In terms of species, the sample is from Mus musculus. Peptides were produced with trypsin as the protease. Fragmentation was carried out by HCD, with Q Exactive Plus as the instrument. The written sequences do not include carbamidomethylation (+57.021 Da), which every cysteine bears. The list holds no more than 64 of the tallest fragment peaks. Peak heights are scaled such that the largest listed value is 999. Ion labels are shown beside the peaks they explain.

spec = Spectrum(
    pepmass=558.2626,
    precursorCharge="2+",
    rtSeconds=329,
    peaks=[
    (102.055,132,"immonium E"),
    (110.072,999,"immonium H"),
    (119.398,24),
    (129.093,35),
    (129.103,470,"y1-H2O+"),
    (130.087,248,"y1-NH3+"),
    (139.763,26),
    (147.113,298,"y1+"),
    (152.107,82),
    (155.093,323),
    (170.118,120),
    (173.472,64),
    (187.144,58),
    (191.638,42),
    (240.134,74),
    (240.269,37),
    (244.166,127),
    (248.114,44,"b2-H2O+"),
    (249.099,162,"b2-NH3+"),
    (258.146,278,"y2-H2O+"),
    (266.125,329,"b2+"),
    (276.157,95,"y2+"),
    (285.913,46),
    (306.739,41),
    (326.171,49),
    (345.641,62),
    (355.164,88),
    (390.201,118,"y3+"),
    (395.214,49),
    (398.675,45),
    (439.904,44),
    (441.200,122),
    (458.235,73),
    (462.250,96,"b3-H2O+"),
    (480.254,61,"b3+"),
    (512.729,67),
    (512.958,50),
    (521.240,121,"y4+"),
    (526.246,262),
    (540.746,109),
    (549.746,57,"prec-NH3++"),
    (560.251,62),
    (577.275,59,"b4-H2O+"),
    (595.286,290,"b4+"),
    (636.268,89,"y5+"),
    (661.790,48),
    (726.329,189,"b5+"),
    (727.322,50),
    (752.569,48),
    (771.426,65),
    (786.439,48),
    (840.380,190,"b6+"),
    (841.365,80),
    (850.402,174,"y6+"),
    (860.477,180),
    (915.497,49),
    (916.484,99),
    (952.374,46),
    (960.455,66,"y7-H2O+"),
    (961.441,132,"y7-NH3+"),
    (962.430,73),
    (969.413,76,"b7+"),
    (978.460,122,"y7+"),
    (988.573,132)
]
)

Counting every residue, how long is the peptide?
Residue count: 8.

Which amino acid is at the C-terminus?
Lysine (K)

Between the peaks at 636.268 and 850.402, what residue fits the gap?
The gap is 214.134, which matches lysine (K) with hydroxyisobutyrylation, residue mass 214.132.

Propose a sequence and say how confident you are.
HQK[+86.0368]DMNEK
Chance of being right: 90%

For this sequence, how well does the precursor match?
The theoretical value, m/z 558.2611, yields a relative error of +2.6 ppm.

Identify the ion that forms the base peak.
The peak at m/z 110.072 is the ion immonium H, which here means the immonium ion of histidine.

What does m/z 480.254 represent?
The peak at m/z 480.254 is assigned to b3+, which represents the first 3 residues (HQK), charge 1+.

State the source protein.
Golgi apparatus protein 1 (Glg1, Q61543), residues 722 to 729.